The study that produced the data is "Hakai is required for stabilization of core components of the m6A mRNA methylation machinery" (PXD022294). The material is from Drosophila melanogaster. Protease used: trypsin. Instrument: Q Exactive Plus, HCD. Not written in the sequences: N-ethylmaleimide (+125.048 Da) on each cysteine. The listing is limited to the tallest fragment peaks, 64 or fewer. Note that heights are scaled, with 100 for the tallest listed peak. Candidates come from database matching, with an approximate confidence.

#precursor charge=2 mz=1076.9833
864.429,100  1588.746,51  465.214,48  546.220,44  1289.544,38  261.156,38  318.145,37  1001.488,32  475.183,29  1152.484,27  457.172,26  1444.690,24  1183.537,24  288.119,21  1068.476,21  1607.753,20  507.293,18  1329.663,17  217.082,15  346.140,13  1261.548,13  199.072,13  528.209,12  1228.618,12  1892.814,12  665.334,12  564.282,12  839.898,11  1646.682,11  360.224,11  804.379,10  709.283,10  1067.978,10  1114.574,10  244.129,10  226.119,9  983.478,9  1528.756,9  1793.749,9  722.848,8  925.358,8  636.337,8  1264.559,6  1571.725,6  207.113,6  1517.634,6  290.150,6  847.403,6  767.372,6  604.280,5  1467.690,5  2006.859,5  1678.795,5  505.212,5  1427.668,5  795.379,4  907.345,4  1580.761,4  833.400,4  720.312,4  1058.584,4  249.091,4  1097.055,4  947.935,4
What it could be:
#1 (pyro)-QFSEAYDTNLHPMEFVNK, probability 99%
Mods: cyclisation to pyroglutamate on the N-terminus; Chemical formula: C97H137N23O31S; Cleavages seen: 16 of 17; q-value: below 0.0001; Observed mass: 2151.952 Da; Order taken from the database: Q1-F2
Annotated peaks:
864.429,100 [y7]  1588.746,51 [?]  465.214,48 [?]  546.220,44 [b5]  1289.544,38 [b11]  261.156,38 [y2]  318.145,37 [a3]  1001.488,32 [y8]  475.183,29 [b4]  1152.484,27 [b10]  457.172,26 [b4-H2O]  1444.690,24 [y12]  1183.537,24 [?]  288.119,21 [internal SEA]  1068.476,21 [p-NH3 2+]  1607.753,20 [y13]  507.293,18 [y4]  1329.663,17 [y11]  217.082,15 [internal SE]  346.140,13 [b3]  1261.548,13 [a11]  199.072,13 [internal SE-H2O]  528.209,12 [b5-H2O]  1228.618,12 [y10]  1892.814,12 [b16]  665.334,12 [y11 2+]  564.282,12 [?]  839.898,11 [y14 2+]  1646.682,11 [b14]  360.224,11 [y3]  804.379,10 [y13 2+]  709.283,10 [b6]  1067.978,10 [p-H2O 2+]  1114.574,10 [y9]  244.129,10 [y2-NH3]  226.119,9 [?]  983.478,9 [y8-H2O]  1528.756,9 [?]  1793.749,9 [b15]  722.848,8 [y12 2+]  925.358,8 [b8]  636.337,8 [y5]  1264.559,6 [?]  1571.725,6 [?]  207.113,6 [?]  1517.634,6 [b13]  290.150,6 [?]  847.403,6 [y7-NH3]  767.372,6 [y6]  604.280,5 [internal PMEFV]  1467.690,5 [?]  2006.859,5 [b17]  1678.795,5 [y14]  505.212,5 [internal PMEF]  1427.668,5 [y12-NH3]  795.379,4 [y13-H2O 2+]  907.345,4 [b8-H2O]  1580.761,4 [?]  833.400,4 [?]  720.312,4 [?]  1058.584,4 [?]  249.091,4 [?]  1097.055,4 [?]  947.935,4 [y16 2+]